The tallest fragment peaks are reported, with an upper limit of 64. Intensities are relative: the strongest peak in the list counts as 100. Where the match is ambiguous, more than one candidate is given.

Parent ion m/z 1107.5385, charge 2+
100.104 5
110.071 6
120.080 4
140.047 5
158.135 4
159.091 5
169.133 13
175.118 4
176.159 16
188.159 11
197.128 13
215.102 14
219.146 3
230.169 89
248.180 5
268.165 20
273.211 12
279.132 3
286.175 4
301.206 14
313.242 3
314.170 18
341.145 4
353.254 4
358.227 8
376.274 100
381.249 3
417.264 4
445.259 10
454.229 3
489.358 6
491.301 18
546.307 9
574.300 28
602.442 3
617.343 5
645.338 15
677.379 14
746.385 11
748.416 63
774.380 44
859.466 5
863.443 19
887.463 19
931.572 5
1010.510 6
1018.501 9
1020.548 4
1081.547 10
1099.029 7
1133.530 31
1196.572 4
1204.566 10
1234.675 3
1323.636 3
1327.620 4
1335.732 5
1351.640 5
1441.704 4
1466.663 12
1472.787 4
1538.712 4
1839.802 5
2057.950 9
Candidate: (+229.16)-AGSEAEIMDAFN(+0.98)AWDK(+229.16) (almost certain)
Elemental formula: C92[13C]8H150N20[15N]2O32S
Share of listed intensity explained: 76%
Backbone bonds with an ion: 15 of 15
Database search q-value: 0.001
From protein: EF-hand domain-containing protein (NEMVEDRAFT_v1g247005, A7SRU9)
Position in protein: 75-90
Species: Nematostella vectensis
Residues the ladder does not order: none
Marked peaks:
120.080  imm. F
159.091  imm. W
230.169  whole tag
273.211  a1
301.206  b1
314.170  int AEI
358.227  b2
376.274  y1
417.264  a3
445.259  b3
491.301  y2
546.307  a4
574.300  b4
617.343  a5
645.338  b5
677.379  y3
746.385  a6
748.416  y4
774.380  b6
859.466  a7
863.443  y5
887.463  b7
1010.510  y6
1018.501  b8
1081.547  y7
1099.029  precursor-NH3^2
1133.530  b9
1196.572  y8
1204.566  b10
1323.636  a11
1327.620  y9
1351.640  b11
1466.663  b12

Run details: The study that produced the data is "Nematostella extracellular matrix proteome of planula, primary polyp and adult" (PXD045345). This sample is of Nematostella vectensis origin. Digest: trypsin. What were the spectra measured on? Q Exactive.